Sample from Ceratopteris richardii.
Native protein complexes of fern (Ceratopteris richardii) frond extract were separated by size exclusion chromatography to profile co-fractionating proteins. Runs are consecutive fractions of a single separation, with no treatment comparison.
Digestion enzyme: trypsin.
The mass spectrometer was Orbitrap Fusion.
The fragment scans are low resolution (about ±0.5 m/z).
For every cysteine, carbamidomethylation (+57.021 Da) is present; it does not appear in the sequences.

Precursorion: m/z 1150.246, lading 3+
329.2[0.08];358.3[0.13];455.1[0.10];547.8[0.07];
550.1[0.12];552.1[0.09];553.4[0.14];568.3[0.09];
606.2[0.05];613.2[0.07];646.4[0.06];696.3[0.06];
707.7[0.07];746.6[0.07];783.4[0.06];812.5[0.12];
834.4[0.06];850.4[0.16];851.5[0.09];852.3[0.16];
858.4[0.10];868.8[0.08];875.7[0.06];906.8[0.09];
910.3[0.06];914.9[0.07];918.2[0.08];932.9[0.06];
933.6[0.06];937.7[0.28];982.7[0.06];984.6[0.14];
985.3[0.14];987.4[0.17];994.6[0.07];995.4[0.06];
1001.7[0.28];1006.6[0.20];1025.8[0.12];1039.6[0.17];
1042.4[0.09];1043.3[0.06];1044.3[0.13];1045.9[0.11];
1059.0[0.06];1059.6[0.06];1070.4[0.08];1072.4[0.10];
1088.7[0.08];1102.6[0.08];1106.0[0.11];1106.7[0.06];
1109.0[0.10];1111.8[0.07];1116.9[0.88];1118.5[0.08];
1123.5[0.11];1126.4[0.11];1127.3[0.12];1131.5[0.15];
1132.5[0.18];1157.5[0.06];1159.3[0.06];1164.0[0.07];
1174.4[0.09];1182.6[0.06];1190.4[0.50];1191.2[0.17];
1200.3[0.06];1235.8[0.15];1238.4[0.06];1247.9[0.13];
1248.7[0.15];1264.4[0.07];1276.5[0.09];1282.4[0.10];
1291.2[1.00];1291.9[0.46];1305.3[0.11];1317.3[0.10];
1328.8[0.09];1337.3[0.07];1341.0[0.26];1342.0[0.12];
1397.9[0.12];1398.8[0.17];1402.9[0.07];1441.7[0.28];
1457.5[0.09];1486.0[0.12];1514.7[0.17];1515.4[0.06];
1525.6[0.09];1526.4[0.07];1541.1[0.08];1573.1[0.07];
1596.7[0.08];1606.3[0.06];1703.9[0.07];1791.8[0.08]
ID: ESM[Oxidation]GFSNVSDFPPSDVISLSIENLEGKPVPLK (strong)
Modifications: oxidation on M3 | Formula: C153H242N36O52S | Calculated mass: 3447.7120 Da | Intensity explained: 32% | Measured neutral mass: 3447.716 Da | Residues the ladder does not order: E1-G4, P12-I17, S18-E22, N23-K27, P28-K32
Fragment matches: 547.8 -> y10++, 553.4 -> y5, 568.3 -> b5, 812.5 -> y15++, 850.4 -> b8-H2O or y8-NH3, 1070.4 -> b10, 1116.9 -> y21++, 1190.4 -> y22++, 1247.9 -> y23++, 1291.2 -> y24++, 1341.0 -> y25++, 1397.9 -> y26++, 1441.7 -> y27++, 1514.7 -> y28++, 1596.7 -> b15-NH3